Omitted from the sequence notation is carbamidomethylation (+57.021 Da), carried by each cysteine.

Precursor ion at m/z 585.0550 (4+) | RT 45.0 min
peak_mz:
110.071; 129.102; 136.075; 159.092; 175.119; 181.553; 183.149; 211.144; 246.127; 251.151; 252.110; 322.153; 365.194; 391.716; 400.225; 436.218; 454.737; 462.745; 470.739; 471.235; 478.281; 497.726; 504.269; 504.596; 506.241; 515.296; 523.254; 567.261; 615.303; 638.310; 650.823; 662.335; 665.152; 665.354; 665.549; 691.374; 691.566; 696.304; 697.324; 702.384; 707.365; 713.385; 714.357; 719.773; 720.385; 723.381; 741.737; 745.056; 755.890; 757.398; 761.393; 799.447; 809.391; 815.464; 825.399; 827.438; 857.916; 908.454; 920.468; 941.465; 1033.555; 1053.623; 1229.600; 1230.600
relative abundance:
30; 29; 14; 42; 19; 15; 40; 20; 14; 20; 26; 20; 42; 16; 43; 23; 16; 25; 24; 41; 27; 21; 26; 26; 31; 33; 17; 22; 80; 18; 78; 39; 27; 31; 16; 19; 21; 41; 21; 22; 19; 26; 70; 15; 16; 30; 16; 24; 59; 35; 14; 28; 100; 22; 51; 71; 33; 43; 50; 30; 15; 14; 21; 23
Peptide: NSNLRELPIAPSHVIEMSSSR
Confidence: 99%
Modifications: none
Precursor mass error: +0.1 ppm
Explained intensity: 47%
Bond coverage: 13 of 20
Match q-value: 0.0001
From protein: RNA-binding protein 33 (RBM33, Q96EV2)
Protein positions: 705-725
Species: Homo sapiens
Measured neutral mass: 2336.191 Da
Residues whose order the peaks leave open: S2-E6, P11-S12
Explained peaks: 175.119 is y1, 436.218 is y4, 567.261 is y5, 696.304 is y6, 809.391 is y7, 908.454 is y8, 454.737 is y8 2+, 523.254 is y9 2+, 1229.600 is y11, 615.303 is y11 2+, 650.823 is y12 2+, 707.365 is y13 2+, 755.890 is y14 2+, 504.269 is y14 3+, 741.737 is y20 3+, 714.357 is b6, 827.438 is b7, 462.745 is b8 2+, 697.324 is b6-NH3, 799.447 is a7, 183.149 is internal LP-CO, 211.144 is internal LP, 322.153 is internal PSH, 110.071 is imm H, 1230.600 is y11 13C

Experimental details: Sample from Homo sapiens. Experimental condition: strain: HAP1; material: cells; genotype: ADO knockout, transfected with JUNB-FLAG plasmid; health: chronic myelogenous leukemia derived cell line; treatment: non-targeting control siRNA; dose: 25 nM siRNA; medium: IMDM; extract: JUNB-FLAG immunoprecipitation (Flag-Trap), Arg-C digest. Peptides were fragmented with HCD and the spectra were recorded on Orbitrap Eclipse.